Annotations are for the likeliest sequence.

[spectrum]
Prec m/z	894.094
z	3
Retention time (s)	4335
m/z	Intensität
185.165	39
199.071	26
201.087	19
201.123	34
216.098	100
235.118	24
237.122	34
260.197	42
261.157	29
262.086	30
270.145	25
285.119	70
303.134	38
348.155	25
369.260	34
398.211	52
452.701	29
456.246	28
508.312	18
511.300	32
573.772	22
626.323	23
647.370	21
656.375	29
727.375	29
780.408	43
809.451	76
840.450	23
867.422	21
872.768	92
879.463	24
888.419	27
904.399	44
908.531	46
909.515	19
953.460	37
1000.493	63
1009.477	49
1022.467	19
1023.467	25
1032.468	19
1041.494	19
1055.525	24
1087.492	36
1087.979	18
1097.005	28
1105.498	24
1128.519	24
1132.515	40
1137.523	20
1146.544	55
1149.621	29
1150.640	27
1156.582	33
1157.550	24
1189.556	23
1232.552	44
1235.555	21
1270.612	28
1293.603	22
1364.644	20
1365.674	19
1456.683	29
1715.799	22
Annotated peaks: 185.165 [a2]; 260.197 [y2]; 369.260 [b3]; 508.312 [y4]; 573.772 [y9^2]; 780.408 [y6]; 809.451 [b7]; 888.419 [prec-17^3]; 908.531 [b8]; 1009.477 [y8]; 1022.467 [b17^2]; 1128.519 [y9-18]; 1137.523 [b19^2]; 1146.544 [y9]; 1293.603 [y10]; 1364.644 [y11]
Top hit: LVRPEVDVM[Oxidation]C[Carbamidomethyl]TAFHDNE[Methyl]ETFLK, probability 65%; else LVRPEVDVM[Oxidation]C[Carbamidomethyl]TAFHD[Methyl]NEETFLK, probability 15%; else LVRPEVDVM[Oxidation]C[Carbamidomethyl]TAFHDNEE[Methyl]TFLK, probability 10%
The doubt is over which residue is modified.
From protein: Albumin (ALB, P02768)
Position in protein: 139-160

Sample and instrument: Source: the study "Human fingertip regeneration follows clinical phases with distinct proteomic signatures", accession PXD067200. The sample was taken from Homo sapiens. The sample: material: wound fluid; clinical group: fingertip amputation wound; treatment: silicone finger cap. The digest was prepared with trypsin. MS/MS acquired on Q Exactive HF.